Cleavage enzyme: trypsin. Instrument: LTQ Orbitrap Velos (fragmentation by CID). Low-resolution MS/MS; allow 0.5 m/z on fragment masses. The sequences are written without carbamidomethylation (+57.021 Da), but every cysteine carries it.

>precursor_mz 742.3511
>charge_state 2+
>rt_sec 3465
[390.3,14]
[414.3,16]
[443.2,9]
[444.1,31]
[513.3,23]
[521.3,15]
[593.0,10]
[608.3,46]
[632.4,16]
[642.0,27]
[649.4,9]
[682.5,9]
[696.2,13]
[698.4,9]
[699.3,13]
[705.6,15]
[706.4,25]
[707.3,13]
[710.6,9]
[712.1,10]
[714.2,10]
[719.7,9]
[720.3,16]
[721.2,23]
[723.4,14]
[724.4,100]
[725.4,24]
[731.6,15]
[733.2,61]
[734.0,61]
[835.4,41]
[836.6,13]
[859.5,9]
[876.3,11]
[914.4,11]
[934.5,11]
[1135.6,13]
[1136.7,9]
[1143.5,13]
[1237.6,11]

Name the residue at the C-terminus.
Arginine (R).

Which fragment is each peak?
y4 (390.3), y5 (521.3), y6 (608.3), b6-NH3 (632.4), y12(2+) (642.0), b6 (649.4), y7 (721.2), p-H2O(2+) (733.2), y8 (835.4), y8 isotope (836.6), b8-NH3 (859.5), b8 (876.3), y9 (934.5), y11 (1135.6), y11 isotope (1136.7)

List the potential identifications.
SNFSNVNLSMGTGR 99%

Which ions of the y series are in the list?
y4, y5, y6, y7, y8, y9, y11 and y12.

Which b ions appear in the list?
b6 and b8.